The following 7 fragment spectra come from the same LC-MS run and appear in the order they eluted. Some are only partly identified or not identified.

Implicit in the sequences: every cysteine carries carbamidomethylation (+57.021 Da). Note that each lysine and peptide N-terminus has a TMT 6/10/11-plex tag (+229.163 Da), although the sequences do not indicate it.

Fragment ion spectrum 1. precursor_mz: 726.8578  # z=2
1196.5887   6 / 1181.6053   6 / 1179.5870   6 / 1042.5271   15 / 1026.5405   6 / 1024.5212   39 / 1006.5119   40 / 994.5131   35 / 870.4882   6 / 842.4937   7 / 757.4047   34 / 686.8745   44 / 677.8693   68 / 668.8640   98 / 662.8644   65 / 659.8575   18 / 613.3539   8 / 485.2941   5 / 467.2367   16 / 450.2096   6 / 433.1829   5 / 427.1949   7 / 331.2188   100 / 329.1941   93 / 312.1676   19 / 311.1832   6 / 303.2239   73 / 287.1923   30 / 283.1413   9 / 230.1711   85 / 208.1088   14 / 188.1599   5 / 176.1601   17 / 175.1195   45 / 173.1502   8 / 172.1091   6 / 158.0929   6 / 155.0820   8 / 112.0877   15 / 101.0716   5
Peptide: TPGQGSISS[+79.9663]PGR, probable / TPGQGSIS[+79.9663]SPGR, unlikely
The peaks do not settle the modification site.
Chemical formula: C54[13C]4H99N17[15N]O23P
Bonds covered: 7 of 11
Taxon: Mus musculus
Order not fixed by the main ion series: P2-G3, G5-S6, S8-S9, P10-G11
What each peak is for the first candidate:
331.2188	b1
329.1941	y3
230.1711	whole tag
303.2239	a1
677.8693	precursor-H3PO4^2
175.1195	y1
1024.5212	y11-H3PO4
757.4047	b6
312.1676	y3-NH3
112.0877	imm. R-NH3
283.1413	internal-PGQ
613.3539	b4
155.0820	internal-PG
842.4937	a7
427.1949	internal-PGQGS
158.0929	y1-NH3
1026.5405	b9-H3PO4
311.1832	y3-H2O
870.4882	b7
101.0716	imm. Q
485.2941	b3

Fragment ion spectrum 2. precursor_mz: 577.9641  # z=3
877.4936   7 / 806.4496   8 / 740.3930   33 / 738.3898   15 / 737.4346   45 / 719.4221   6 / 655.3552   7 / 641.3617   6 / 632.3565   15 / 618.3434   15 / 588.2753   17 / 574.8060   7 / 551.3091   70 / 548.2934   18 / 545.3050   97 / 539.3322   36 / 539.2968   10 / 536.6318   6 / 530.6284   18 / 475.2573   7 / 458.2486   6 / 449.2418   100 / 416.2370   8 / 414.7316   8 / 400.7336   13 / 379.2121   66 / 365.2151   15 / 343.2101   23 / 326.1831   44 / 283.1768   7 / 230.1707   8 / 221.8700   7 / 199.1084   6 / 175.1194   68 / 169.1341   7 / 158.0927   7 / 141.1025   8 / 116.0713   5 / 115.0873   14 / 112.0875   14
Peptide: GEGQRAS[+79.9663]PTPVPAR, confident
Chemical formula: C67[13C]4H120N22[15N]O25P
Bonds covered: 7 of 13
Taxon: Mus musculus
Order not fixed by the main ion series: G1-E2, G3-R5, P8-T9, P10-V11, P12-A13
What each peak is:
449.2418	b7-H3PO4^2
545.3050	precursor-H3PO4^3
175.1194	y1
379.2121	b5^2
737.4346	y7
326.1831	y3-NH3
539.3322	y5
740.3930	b5-NH3
343.2101	y3
548.2934	b9-H3PO4^2
588.2753	b9-H2O^2
112.0875	imm. R-NH3
230.1707	whole tag
806.4496	y8-H3PO4
416.2370	b2
414.7316	b6^2
877.4936	y9-H3PO4
158.0927	y1-NH3
719.4221	y7-H2O
199.1084	internal-PT

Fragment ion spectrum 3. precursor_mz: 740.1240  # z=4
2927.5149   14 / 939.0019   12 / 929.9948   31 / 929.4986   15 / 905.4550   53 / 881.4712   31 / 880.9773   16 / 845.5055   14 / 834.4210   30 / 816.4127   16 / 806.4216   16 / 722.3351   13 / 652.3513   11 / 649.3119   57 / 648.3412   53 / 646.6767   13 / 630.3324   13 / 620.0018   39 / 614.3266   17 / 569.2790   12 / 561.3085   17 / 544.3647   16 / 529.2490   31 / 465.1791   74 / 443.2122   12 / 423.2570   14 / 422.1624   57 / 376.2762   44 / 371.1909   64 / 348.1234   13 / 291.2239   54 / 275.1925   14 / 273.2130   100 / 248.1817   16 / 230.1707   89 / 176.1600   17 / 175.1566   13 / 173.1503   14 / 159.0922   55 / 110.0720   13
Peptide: TTESWAPPPENVNHRS[+79.9663]PSREK, probable
Chemical formula: C119[13C]8H200N35[15N]2O42P
Bonds covered: 6 of 20
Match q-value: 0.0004
Taxon: Mus musculus
Order not fixed by the main ion series: T1-E3, P7-S16, P17-E20
What each peak is:
230.1707	whole tag
159.0922	imm. W
905.4550	b6
648.3412	b4
376.2762	y1
929.9948	y14-H3PO4^2 isotope
881.4712	y13-H3PO4^2 isotope
834.4210	b5
561.3085	b3
806.4216	a5
880.9773	y13-H3PO4^2
816.4127	b5-H2O
929.4986	y14-H3PO4^2
423.2570	y5^2
845.5055	y5
630.3324	b4-H2O
110.0720	imm. H

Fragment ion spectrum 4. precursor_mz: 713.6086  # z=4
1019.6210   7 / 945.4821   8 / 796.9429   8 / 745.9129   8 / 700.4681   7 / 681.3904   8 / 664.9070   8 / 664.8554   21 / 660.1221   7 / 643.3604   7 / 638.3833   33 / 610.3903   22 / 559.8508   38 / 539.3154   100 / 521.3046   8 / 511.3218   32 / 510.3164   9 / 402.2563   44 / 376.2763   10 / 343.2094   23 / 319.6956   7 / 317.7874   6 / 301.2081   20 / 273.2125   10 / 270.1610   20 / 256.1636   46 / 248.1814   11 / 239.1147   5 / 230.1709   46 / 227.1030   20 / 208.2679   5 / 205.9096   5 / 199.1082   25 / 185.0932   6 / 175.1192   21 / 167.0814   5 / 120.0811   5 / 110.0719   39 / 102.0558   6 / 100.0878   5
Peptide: ATHVPENS[+79.9663]DTEQDVFTAKPAR, likely / ATHVPENSDT[+79.9663]EQDVFTAKPAR, unlikely
The peaks do not settle the modification site.
What each peak is for the first candidate:
539.3154	b3
230.1709	whole tag
402.2563	b2
110.0719	imm. H
559.8508	y8^2
638.3833	b4
511.3218	a3
199.1082	internal-PE-CO
343.2094	y3
610.3903	a4
175.1192	y1
227.1030	internal-PE
301.2081	b1
270.1610	b3^2
273.2125	a1
510.3164	y7^2
681.3904	y10^2
945.4821	y15-H3PO4^2
521.3046	b3-H2O
745.9129	y11^2
1019.6210	y7
700.4681	y4
319.6956	b4^2
102.0558	imm. E
120.0811	imm. F
239.1147	internal-TH

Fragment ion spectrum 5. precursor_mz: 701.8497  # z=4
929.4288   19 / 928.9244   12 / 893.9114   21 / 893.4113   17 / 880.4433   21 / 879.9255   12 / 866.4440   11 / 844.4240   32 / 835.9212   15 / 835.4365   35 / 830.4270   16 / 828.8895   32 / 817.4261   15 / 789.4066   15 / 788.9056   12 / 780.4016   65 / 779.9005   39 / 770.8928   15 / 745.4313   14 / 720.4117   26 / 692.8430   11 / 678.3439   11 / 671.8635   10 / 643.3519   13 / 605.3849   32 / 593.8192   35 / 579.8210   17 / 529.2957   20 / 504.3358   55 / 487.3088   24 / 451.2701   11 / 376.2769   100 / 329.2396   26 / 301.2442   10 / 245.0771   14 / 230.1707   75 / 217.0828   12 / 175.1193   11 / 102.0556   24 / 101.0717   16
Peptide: VITSDRSS[+79.9663]EVGTDEALDDTQK, possible / VITSDRS[+79.9663]SEVGTDEALDDTQK, unlikely
The peaks do not settle the modification site.
Taxon: Mus musculus
What each peak is for the first candidate:
376.2769	y1
230.1707	whole tag
780.4016	b13-H3PO4^2 isotope
504.3358	y2
779.9005	b13-H3PO4^2
593.8192	b9-H3PO4^2
835.4365	y5
828.8895	b13^2
844.4240	b14-H3PO4^2
605.3849	y3
720.4117	y4
329.2396	b1
102.0556	imm. E
487.3088	y2-NH3
893.9114	b14^2 isotope
529.2957	b8-H3PO4^2
929.4288	b15^2 isotope
893.4113	b14^2
101.0717	imm. Q
817.4261	y5-H2O
245.0771	internal-DE
745.4313	b5
643.3519	b10-H3PO4^2
217.0828	internal-TD
928.9244	b15^2
451.2701	b6^2
671.8635	b11-H3PO4^2
301.2442	a1

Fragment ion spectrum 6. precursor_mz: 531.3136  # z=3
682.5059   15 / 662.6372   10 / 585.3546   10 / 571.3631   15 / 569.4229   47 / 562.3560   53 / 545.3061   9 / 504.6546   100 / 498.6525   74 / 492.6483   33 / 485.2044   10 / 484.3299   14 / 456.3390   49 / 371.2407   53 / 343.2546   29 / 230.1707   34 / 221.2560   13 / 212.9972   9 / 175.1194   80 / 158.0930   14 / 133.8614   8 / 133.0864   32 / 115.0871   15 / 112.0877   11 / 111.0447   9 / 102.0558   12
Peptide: LLLLERSS[+79.9663]PVR, probable
Chemical formula: C65[13C]4H124N18[15N]O21P
Bonds covered: 7 of 10
Taxon: Mus musculus
Order not fixed by the main ion series: E5-R6, S7-S8, P9-V10
What each peak is:
175.1194	y1
498.6525	precursor-H3PO4^3
562.3560	b8-H3PO4^2
371.2407	y3
456.3390	b2
569.4229	b3
230.1707	whole tag
343.2546	b1
682.5059	b4
158.0930	y1-NH3
484.3299	b6^2
102.0558	imm. E
112.0877	imm. R-NH3

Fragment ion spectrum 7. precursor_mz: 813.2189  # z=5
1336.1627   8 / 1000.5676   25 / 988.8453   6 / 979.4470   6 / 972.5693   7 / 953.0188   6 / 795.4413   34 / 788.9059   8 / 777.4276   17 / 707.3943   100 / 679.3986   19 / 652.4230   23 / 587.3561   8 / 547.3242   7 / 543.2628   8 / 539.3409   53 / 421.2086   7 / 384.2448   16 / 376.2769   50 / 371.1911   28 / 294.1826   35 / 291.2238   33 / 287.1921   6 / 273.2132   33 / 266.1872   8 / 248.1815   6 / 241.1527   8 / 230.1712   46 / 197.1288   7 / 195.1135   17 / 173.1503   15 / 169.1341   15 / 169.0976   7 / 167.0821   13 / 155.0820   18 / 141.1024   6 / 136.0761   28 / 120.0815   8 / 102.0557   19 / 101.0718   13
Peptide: GPPPEPPVPPVPGVS[+79.9663]EDEAGGPGSADRAEIELLYK, likely / GPPPEPPVPPVPGVSEDEAGGPGS[+79.9663]ADRAEIELLYK, unlikely
The peaks do not settle the modification site.
Taxon: Mus musculus
What each peak is for the first candidate:
707.3943	b5
539.3409	y2
376.2769	y1
230.1712	whole tag
294.1826	internal-PPV
136.0761	imm. Y
1000.5676	b8
652.4230	y3
102.0557	imm. E
679.3986	a5
155.0820	internal-PG
195.1135	internal-PP
384.2448	b2
169.1341	internal-PV-CO
587.3561	internal-PPVPPV
547.3242	internal-PPVPGV
197.1288	internal-PV
972.5693	a8
421.2086	internal-PPPE
287.1921	b1
953.0188	y16^2

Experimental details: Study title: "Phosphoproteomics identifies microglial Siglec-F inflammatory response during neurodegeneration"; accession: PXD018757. organism=Mus musculus. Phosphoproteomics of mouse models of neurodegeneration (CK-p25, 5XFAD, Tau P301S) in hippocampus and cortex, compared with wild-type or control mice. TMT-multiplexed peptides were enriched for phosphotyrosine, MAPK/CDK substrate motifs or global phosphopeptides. Recorded for this sample: method: TMT labelled, phosphopeptide enrichment, LC-MS/MS. The sample was digested using trypsin. Method used for fragmentation: HCD.